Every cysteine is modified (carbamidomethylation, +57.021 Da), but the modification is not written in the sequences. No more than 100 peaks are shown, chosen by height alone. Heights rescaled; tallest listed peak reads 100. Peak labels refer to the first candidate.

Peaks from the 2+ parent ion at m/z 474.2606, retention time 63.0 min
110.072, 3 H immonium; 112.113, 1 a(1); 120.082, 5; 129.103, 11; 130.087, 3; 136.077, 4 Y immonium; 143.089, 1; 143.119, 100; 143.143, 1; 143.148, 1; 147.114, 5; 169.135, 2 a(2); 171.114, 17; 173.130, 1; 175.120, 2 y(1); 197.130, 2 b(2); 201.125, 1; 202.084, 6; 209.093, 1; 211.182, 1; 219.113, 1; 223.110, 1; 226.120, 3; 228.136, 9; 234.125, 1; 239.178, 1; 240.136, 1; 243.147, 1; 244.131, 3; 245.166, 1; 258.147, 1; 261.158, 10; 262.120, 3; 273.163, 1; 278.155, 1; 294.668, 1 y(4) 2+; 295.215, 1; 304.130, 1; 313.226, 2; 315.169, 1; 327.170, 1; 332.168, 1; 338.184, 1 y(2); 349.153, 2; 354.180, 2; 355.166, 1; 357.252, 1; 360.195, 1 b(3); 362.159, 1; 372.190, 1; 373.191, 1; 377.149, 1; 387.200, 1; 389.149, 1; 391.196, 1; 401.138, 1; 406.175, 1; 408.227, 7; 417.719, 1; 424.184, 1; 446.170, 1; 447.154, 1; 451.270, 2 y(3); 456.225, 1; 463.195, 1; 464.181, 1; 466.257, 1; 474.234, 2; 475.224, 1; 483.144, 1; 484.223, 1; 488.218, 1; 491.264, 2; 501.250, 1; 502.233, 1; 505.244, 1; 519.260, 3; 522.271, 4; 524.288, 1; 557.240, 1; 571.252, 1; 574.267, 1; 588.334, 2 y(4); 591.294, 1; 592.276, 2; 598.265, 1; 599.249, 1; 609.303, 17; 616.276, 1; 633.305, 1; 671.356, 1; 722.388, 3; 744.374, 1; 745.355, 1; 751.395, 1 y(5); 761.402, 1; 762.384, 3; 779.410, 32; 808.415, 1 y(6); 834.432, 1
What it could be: {"(+26)-IGYHLYR": "long shot"}

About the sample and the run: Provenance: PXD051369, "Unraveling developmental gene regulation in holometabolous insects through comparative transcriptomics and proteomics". The sample was sourced from Bombyx mori. Sample conditions: material: whole animal; time: egg, freshly laid (white); stage: egg. Protease: trypsin. MS/MS on Orbitrap Exploris 480, fragmentation by HCD.